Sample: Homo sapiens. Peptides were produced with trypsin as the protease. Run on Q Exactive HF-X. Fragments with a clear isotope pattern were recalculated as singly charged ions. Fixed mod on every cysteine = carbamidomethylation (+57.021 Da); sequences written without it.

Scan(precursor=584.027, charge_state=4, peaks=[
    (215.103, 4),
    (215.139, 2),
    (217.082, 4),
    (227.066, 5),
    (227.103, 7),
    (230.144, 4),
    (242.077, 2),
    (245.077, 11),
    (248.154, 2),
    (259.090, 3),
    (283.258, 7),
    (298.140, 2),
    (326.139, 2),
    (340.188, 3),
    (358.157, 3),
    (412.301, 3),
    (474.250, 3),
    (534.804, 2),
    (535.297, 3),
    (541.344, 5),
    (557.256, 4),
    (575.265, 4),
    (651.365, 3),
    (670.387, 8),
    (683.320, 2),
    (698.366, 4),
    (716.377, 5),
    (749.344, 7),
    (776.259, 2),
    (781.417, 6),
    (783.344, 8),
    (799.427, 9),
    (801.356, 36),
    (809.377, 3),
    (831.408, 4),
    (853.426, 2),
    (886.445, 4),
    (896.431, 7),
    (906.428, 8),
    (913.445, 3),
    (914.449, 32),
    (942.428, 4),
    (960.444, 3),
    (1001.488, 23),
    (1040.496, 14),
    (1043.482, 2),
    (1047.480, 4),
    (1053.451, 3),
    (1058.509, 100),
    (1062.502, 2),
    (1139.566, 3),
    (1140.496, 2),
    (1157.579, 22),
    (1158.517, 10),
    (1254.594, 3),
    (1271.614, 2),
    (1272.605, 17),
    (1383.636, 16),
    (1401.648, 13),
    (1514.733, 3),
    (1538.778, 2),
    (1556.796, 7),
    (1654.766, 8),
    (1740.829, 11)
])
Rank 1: ESEDK(+4)PEIEDVGSDEEEEK(+4)K(+4)
Conf.: confident
Alternatives: -
Theoretical neutral mass: 2332.0831 Da; Matched intensity: 75%; Bond coverage: 14 of 19; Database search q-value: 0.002; Neutral mass: 2332.079 Da
Labelled peaks:
ion	m/z
y9+	1058.509
b7-H2O+	801.356
y7+	914.449
y8+	1001.488
y10+	1157.579
y11+	1272.605
y12-H2O+	1383.636
y9-H2O+	1040.496
y12+	1401.648
y15+	1740.829
int. ED	245.077
b10-H2O+	1158.517
y6+	799.427
y5+	670.387
y2+	283.258
int. PE	227.103
y6-H2O+	781.417
int. ED-H2O	227.066
y4+	541.344
int. DV	215.103
b5-H2O+	575.265
b2+	217.082
y13+	1514.733
y10-H2O+	1139.566
y3+	412.301
int. PEI	340.188
y11-H2O+	1254.594
int. EDK(+4)P	474.250
int. DK(+4)	248.154
b9-H2O+	1043.482
int. PEIEDV	683.320